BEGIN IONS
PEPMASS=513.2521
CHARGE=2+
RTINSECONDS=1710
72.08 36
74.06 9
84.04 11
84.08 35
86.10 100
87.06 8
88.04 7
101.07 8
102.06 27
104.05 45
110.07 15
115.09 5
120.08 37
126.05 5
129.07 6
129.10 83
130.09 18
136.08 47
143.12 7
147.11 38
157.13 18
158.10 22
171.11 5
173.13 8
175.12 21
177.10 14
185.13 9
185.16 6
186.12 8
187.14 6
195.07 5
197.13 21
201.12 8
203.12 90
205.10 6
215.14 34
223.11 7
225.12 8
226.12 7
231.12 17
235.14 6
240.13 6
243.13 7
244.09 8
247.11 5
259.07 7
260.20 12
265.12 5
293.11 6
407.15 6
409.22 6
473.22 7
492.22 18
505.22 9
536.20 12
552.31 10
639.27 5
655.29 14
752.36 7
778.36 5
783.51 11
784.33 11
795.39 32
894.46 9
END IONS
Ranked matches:
- MVNEYEIK (0.98)
Mass error: -0.3 ppm
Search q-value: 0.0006
Measured neutral mass: 1024.490 Da
Peak identities:
* 72.08 = imm. V
* 84.04 = imm. E-H2O
* 84.08 = imm. K-NH3
* 86.10 = imm. L/I
* 87.06 = imm. N
* 102.06 = imm. E
* 104.05 = imm. M
* 129.10 = y1-H2O
* 130.09 = y1-NH3
* 136.08 = imm. Y
* 147.11 = y1
* 203.12 = a2
* 215.14 = int. EI-CO
* 225.12 = int. EI-H2O
* 231.12 = b2
* 243.13 = int. EI
* 244.09 = int. NE
* 260.20 = y2
* 265.12 = int. EY-CO
* 293.11 = int. EY
* 407.15 = int. NEY
* 536.20 = int. NEYE
* 552.31 = y4
* 778.36 = y6-NH3
* 795.39 = y6
* 894.46 = y7

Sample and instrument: Enzyme: trypsin.